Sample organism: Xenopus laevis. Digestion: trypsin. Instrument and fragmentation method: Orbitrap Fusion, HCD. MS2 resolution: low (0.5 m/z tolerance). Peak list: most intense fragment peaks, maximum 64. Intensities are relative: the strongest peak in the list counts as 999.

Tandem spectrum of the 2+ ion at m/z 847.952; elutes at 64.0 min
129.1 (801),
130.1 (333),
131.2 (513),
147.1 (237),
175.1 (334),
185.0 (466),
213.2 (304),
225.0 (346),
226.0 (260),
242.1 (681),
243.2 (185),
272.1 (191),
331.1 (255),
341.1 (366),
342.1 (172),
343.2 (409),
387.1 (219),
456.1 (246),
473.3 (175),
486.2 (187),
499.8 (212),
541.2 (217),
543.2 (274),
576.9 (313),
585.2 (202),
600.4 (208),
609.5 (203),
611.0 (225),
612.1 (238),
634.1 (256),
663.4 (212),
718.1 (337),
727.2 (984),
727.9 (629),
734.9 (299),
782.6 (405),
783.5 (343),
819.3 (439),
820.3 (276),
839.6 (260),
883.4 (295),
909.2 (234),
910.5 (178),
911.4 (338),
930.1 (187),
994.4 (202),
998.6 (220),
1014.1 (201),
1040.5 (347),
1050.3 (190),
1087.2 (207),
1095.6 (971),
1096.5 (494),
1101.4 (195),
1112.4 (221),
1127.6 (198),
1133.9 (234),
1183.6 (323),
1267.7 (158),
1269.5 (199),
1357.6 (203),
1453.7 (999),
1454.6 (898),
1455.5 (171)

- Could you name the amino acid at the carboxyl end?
  That is lysine (K).

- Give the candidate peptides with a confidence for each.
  {"LQPSSSPDALDQLPVK": "very high, 99%"}

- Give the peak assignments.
  1453.7  y14
727.2  y14^2
1095.6  y10
1454.6  y14 13C
129.1  y1-18
242.1  b2
1096.5  y10 13C
343.2  y3
225.0  b2-17
883.4  b9 or y8
456.1  y4
147.1  y1
998.6  y9
499.8  y9^2
600.4  b6
1269.5  y12

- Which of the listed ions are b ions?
  b2 and b6.